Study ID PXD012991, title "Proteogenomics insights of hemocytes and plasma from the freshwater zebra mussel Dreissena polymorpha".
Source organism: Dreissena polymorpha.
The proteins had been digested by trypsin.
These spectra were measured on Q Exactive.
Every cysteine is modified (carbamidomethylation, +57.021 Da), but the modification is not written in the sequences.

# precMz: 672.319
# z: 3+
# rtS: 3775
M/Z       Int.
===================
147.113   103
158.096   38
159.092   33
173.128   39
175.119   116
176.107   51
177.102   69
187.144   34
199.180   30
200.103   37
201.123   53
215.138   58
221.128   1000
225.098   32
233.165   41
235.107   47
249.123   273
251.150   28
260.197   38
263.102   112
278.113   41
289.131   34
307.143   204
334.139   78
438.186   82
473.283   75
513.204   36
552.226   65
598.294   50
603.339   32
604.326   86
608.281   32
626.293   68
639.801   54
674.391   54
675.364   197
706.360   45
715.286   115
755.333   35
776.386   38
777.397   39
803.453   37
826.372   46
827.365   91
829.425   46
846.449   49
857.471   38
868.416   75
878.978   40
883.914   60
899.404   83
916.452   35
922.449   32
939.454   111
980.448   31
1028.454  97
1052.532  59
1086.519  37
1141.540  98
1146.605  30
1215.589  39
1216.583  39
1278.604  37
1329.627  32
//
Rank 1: TFLSNSSHLEAIYNMCK [99%]
Mods: only the fixed ones; Molecular formula: C87H135N23O28S2; Matched intensity: 53%; Bonds covered: 11 of 16; Neutral mass: 2013.935 Da
Annotated peaks: 221.13 (a2); 249.12 (b2); 307.14 (y2); 715.29 (y5); 147.11 (y1); 1141.54 (y9); 1028.45 (y8); 827.37 (y14++); 899.40 (y7); 438.19 (y3); 552.23 (y4); 883.91 (y15++); 639.80 (y10++); 201.12 (int(LS)); 278.11 (int(YN)); 173.13 (int(LS-CO)); 1278.60 (y10); 289.13 (y2-H2O); 225.10 (int(SH)); 251.15 (int(HL))